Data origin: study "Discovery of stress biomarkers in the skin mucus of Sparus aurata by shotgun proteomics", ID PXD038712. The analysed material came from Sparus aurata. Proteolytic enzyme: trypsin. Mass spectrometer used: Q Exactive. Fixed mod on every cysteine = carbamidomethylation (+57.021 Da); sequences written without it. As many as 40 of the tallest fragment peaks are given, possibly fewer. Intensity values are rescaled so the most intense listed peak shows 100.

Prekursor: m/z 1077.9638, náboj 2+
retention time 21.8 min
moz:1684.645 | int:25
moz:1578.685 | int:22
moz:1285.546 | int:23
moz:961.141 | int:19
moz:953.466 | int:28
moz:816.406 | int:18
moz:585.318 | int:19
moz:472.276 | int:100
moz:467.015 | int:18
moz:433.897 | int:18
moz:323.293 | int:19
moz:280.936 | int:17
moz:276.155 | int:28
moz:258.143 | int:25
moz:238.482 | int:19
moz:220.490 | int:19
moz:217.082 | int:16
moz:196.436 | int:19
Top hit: SESQGYENSGYHSQEPVEK 90%
PTMs: none
Matched intensity: 48%
Bonds covered: 5 of 18
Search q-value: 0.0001
Protein match: Calpain-1 catalytic subunit-like (LOC115565931, A0A671WT99)
Precursor neutral mass: 2153.913 Da
Residues the ladder does not order: S1-E2, S3-Y11, S13-E15, P16-V17, E18-K19
Marked peaks: 276.155: y2, 472.276: y4, 816.406: y7, 953.466: y8, 217.082: b2, 258.143: y2-H2O